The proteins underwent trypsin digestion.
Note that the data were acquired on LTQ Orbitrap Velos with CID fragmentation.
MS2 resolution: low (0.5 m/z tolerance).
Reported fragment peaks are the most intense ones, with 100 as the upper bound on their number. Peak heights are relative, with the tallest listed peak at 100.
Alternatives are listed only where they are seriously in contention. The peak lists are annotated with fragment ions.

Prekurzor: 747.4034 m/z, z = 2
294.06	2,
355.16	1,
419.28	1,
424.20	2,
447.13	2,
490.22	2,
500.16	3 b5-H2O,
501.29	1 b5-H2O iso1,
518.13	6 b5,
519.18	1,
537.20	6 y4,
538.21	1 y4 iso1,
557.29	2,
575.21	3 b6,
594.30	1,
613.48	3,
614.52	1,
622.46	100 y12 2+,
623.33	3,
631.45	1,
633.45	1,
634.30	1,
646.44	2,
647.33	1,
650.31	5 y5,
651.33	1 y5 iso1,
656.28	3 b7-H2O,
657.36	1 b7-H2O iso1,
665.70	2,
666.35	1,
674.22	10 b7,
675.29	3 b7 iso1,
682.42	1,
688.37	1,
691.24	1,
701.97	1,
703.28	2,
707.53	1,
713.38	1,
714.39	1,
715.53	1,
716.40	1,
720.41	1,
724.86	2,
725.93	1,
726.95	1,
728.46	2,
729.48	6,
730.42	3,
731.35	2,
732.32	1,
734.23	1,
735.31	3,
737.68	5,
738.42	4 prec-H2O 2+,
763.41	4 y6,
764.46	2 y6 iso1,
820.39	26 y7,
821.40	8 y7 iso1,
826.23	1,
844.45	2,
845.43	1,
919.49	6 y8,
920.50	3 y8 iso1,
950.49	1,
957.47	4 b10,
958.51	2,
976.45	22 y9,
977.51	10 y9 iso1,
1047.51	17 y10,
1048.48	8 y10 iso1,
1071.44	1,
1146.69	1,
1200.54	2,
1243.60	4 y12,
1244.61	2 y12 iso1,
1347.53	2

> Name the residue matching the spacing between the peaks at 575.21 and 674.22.
The separation is 99.01, consistent with valine (V) at residue mass 99.07.

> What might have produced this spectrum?
YSPVAGVGLLNEFK
Estimated confidence: 0.99

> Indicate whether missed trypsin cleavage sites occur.
No missed cleavages.

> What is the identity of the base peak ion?
The m/z 622.46 peak is y12 2+, meaning the last 12 residues (PVAGVGLLNEFK), charge 2+.

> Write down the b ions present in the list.
b5, b6, b7 and b10.